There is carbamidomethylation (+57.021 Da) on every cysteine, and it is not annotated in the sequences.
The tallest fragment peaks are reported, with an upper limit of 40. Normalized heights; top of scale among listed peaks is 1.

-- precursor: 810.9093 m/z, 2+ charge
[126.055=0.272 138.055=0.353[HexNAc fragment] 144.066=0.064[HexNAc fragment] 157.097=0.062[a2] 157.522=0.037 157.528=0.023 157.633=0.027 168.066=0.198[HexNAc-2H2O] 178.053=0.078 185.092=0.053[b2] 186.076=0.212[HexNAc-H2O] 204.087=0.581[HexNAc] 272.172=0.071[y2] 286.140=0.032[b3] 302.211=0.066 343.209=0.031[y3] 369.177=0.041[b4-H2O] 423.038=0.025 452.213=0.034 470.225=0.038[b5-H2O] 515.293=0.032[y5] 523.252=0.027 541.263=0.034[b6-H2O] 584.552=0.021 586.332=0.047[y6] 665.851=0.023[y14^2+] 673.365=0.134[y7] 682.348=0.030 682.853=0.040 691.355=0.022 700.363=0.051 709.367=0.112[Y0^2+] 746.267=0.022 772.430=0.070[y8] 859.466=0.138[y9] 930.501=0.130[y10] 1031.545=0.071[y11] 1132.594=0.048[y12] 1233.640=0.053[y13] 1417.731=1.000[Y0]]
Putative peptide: SPTTTASVSATAAPR plus O-linked sugar of composition HexNAc1 (+203.079 Da), site not determined (90%)
Observed mass: 1619.804 Da

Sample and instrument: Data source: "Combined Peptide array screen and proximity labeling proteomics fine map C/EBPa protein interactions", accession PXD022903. The sample was prepared from Homo sapiens. The sample: strain: NB4; material: cells; extract: neutravidin pulldown of biotinylated proteins; method: BioID, label-free DDA, Q Exactive HF-X. The protease here was trypsin. Ion dissociation was performed by HCD.